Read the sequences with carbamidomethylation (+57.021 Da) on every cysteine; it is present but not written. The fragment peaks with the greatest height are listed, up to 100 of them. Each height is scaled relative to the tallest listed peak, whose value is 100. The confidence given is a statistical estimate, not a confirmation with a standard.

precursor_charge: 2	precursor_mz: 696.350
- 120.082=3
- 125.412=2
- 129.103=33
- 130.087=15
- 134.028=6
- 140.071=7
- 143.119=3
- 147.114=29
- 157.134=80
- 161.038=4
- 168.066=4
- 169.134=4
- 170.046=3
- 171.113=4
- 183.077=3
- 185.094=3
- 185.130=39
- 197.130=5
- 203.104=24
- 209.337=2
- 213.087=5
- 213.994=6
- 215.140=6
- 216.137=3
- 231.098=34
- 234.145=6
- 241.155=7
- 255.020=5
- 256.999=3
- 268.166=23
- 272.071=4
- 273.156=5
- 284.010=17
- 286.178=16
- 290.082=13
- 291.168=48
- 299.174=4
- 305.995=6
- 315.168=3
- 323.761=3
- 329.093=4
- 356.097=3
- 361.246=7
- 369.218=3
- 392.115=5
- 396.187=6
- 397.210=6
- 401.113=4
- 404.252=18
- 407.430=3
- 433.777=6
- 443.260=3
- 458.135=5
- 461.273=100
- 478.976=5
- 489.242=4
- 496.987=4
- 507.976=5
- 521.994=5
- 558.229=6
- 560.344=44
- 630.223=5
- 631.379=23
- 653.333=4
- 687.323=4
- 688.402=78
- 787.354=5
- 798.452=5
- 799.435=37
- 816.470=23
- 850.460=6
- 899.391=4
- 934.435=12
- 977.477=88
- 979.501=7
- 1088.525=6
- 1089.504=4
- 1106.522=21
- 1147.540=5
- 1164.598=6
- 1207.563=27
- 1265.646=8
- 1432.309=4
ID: ALTECQ[Deamidated]GAVGLGSK (very high, 99%)
PTMs: deamidation on Q6; Monoisotopic mass: 1390.6762 Da; Share of listed intensity explained: 76%; Protein match: tRNA selenocysteine 1-associated protein 1 (TRNAU1AP, Q9NX07); Taxon: Homo sapiens; Neutral mass: 1390.685 Da; Order taken from the database: A1-L2, C5-Q6
Fragment annotation: y1-H2O at 129.103; y1-NH3 at 130.087; int(AV-CO) at 143.119; y1 at 147.114; a2 at 157.134; int(AV) at 171.113; b2 at 185.130; int(LT-H2O) at 197.130; int(TE-CO) at 203.104; int(TE-H2O) at 213.087; int(LT) at 215.140; y2-H2O at 216.137; int(TE) at 231.098; y2 at 234.145; b3-H2O at 268.166; int(EC-H2O) at 272.071; y3-H2O at 273.156; b3 at 286.178; int(EC) at 290.082; y3 at 291.168; int(GLGS) at 315.168; b4-H2O at 397.210; y4 at 404.252; y5-H2O at 443.260; y5 at 461.273; y10++ at 489.242; y6 at 560.344; y7 at 631.379; y8 at 688.402; y9-H2O at 799.435; y10 at 977.477; y11 at 1106.522; y12 at 1207.563

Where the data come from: Organism(s): Homo sapiens. The proteins had been digested by trypsin. Fragmentation method: HCD.